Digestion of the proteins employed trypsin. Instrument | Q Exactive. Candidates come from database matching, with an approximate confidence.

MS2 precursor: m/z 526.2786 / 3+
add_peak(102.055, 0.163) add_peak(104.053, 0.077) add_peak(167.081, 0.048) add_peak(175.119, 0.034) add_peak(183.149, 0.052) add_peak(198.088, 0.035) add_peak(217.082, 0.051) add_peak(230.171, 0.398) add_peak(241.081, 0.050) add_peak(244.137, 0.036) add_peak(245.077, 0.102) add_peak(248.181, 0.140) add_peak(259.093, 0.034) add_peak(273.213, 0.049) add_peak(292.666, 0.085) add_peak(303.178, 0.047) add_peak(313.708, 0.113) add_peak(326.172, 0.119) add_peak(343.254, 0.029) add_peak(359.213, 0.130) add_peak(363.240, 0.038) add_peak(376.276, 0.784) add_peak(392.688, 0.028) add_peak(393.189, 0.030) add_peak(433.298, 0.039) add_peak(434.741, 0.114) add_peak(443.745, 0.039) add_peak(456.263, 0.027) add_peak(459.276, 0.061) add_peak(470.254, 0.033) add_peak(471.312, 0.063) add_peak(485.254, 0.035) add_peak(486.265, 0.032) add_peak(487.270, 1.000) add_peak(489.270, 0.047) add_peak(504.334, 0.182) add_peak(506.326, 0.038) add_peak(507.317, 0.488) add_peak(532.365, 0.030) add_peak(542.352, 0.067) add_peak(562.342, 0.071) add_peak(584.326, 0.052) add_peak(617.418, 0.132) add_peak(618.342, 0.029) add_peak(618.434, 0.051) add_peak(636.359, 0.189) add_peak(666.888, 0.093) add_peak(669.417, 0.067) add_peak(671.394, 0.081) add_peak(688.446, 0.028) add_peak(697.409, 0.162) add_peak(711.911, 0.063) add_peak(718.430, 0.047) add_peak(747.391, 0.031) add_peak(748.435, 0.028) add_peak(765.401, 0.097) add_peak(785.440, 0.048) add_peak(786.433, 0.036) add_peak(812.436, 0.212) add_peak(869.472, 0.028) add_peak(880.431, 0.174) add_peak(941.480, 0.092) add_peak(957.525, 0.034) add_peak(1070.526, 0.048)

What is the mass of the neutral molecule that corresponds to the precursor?
Using (m/z − 1.00728) × 3, the mass is 1575.814 Da.

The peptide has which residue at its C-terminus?
Lysine, symbol K.

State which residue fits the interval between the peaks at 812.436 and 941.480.
Taking the difference yields 129.044, in agreement with glutamate (E), residue mass 129.043.

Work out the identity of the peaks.
102.06 [immonium E], 104.05 [immonium M], 217.08 [int DE-CO], 230.17 [cleaved tag], 241.08 [int EE-H2O], 245.08 [int DE], 259.09 [int EE], 326.17 [int PLD], 359.21 [b1], 376.28 [y1], 459.28 [a2], 487.27 [b2], 507.32 [y2], 584.33 [b3], 636.36 [y3], 669.42 [a4], 697.41 [b4], 747.39 [y4-H2O], 765.40 [y4], 812.44 [b5], 880.43 [y5], 941.48 [b6], 1070.53 [b7]

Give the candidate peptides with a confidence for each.
* [TMT6plex]-EQPLDEEMK[TMT6plex]	0.99

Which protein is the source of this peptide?
Sodium/potassium-transporting ATPase subunit alpha-3 (Atp1a3, Q6PIC6), residues 517 to 525.

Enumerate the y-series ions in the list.
y1, y2, y3, y4 and y5.

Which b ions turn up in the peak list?
b1, b2, b3, b4, b5, b6 and b7.

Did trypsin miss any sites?
There are none.